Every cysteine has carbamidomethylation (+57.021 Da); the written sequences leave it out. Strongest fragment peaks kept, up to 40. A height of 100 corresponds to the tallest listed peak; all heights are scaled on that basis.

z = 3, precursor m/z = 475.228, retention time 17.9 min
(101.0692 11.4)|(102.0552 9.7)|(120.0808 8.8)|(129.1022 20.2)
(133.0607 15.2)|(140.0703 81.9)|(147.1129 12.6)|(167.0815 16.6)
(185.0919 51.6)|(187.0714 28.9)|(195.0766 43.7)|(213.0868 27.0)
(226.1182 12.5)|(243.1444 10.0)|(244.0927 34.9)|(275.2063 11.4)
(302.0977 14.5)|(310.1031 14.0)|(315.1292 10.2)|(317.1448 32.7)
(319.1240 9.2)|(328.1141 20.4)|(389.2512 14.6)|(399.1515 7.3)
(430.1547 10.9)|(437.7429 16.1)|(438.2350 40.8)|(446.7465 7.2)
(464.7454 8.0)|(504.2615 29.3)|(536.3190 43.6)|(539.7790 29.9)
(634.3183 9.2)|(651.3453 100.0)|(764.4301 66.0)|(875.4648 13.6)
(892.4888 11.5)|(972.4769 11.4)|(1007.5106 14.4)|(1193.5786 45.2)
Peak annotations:
147.1129	y1
275.2063	y2
389.2512	y3
536.3190	y4
651.3453	y5
764.4301	y6
892.4888	y7
446.7465	y7++
1007.5106	y8
504.2615	y8++
539.7790	y9++
1193.5786	y10
129.1022	y1-H2O
634.3183	y5-NH3
875.4648	y7-NH3
437.7429	y7-H2O++
438.2350	y7-NH3++
213.0868	b2-H2O
328.1141	b3-H2O
399.1515	b4-H2O
102.0552	a1
187.0714	internal DA
243.1444	internal NK
244.0927	internal DQ
302.0977	internal DAD
315.1292	internal ADQ
430.1547	internal DADQ
120.0808	Imm-F
Possible identities:
1. ETDADQIDFNKK (confident)
Modified residues: none
Formula: C60H94N16O24
Share of listed intensity explained: 68%
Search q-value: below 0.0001
Source protein: Protein phosphatase PP2A regulatory subunit B (SMACR_04241, A0A8S8ZUE0)
Position in protein: 443-454
Organism: Sordaria macrospora
Measured neutral mass: 1422.662 Da
Residues whose order the peaks leave open: E1-T2

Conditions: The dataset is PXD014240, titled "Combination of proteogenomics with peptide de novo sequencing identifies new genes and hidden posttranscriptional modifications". The origin of the sample is Sordaria macrospora. Protein digestion was performed with trypsin.